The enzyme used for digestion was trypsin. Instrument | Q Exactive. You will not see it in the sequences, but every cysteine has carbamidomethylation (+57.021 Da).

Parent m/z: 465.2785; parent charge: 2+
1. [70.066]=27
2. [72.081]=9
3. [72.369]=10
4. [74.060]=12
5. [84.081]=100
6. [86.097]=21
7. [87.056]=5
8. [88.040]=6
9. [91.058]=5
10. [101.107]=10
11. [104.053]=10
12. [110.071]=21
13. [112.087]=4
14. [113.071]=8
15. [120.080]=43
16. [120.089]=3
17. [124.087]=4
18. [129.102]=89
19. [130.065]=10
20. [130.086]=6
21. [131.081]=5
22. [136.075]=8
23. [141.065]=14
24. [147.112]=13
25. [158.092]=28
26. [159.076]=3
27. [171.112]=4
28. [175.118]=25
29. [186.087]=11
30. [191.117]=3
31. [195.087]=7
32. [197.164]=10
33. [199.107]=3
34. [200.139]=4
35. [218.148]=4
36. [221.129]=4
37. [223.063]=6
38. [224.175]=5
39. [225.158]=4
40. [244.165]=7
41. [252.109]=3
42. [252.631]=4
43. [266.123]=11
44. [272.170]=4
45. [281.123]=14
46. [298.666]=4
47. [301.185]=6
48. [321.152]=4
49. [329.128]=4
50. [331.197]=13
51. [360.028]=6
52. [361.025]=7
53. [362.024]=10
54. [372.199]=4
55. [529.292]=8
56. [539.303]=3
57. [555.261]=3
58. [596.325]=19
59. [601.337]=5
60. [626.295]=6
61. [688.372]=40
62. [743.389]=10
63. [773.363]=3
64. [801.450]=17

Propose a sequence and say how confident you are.
- KLSANLQR | almost certain

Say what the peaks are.
175.118 y1, 601.337 y5, 688.372 y6, 801.450 y7, 158.092 y1-NH3, 224.175 b2-H2O, 225.158 b2-NH3, 101.107 a1, 84.081 immonium K-NH3, 86.097 immonium L/I, 87.056 immonium N, 112.087 immonium R-NH3

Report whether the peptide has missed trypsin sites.
1 left uncut: after K1.

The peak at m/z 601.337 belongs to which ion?
For m/z 601.337, the assignment is y5: the last 5 residues (ANLQR), charge 1+.